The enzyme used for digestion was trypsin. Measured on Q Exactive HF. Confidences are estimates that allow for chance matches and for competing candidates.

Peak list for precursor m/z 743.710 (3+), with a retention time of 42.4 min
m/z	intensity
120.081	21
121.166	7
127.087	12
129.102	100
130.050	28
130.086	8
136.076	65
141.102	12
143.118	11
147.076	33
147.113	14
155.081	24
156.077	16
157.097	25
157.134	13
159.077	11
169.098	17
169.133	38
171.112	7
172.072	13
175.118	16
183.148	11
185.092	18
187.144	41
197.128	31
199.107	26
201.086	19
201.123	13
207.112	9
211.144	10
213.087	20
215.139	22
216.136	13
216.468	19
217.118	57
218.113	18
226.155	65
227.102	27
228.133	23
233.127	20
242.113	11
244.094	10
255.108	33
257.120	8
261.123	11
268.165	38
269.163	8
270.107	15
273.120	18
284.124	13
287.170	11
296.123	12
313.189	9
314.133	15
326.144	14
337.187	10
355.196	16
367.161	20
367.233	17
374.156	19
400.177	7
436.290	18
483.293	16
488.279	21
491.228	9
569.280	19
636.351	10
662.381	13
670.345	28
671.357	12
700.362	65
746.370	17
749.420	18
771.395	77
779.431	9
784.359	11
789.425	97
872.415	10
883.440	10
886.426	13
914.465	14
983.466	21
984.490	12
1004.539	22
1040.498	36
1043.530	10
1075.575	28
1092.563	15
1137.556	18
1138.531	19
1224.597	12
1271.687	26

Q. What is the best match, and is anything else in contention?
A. GNTAPKPLPESPGPDAPDREAL
Certainty: near certain
Alternative assignments: none close

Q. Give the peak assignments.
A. 771.395 is y7; 700.362 is y6; 1040.498 is y10; 255.108 is b3-H2O; 488.279 is y4; 983.466 is y9; 569.280 is y11++; 273.120 is b3; 1137.556 is y11; 1092.563 is b11; 326.144 is b4-H2O; 886.426 is y8; 172.072 is b2; 1224.597 is y12; 779.431 is b8